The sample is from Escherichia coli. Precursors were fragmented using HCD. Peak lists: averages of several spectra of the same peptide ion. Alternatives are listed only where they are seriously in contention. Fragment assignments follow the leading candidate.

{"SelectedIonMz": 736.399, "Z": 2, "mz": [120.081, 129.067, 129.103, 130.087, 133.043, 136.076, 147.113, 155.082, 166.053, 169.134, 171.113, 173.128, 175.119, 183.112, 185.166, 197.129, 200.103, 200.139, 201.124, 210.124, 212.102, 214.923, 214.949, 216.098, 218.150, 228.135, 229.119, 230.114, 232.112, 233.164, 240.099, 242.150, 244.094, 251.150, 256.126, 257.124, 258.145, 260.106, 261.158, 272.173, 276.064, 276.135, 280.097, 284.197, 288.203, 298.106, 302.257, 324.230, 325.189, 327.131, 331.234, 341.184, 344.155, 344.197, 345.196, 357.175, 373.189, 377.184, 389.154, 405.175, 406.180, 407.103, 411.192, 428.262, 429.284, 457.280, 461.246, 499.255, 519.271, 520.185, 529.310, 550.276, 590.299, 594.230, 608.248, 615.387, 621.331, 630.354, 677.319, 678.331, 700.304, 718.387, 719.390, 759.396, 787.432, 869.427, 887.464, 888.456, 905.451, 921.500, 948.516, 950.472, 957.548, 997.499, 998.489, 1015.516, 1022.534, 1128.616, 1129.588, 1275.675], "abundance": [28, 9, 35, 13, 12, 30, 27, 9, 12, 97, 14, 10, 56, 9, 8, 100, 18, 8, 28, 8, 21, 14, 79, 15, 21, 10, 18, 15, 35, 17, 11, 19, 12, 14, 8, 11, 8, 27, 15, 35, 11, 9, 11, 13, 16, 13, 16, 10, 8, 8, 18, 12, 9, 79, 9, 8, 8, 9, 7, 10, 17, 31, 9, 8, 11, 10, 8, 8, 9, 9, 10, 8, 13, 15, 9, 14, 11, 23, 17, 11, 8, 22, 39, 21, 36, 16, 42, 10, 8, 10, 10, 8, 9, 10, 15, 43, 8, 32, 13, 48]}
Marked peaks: 175.119 is y1 +R | 272.173 is y2 +P | 428.262 is y4 +GV | 529.310 is y5 +T | 630.354 is y6 +T | 759.396 is y7 +E | 887.464 is y8 +Q | 1015.516 is y9 +Q | 1128.616 is y10 +I | 1275.675 is y11 +F | 197.129 is b2 +PV | 344.197 is b3 +F | 457.280 is b4 +I | 997.499 is y9-H2O | 998.489 is y9-NH3 | 499.255 is y9-H2O++ | 169.134 is a2 | 429.284 is a4 | 258.145 is internal-TGV | 120.081 is immonium F | 345.196 is b3 M+1 | 888.456 is y8 M+1
Sequence: PVFIQQETTGVPR
Estimated probability: 0.99
Lower-ranked matches: none close
PTMs: none
Molecular formula: C66H106N18O20
Theoretical neutral mass: 1470.7831 Da
Share of listed intensity explained: 38%
Backbone bonds with an ion: 10 of 12
Stretches of unproven order: P1-V2, G10-V11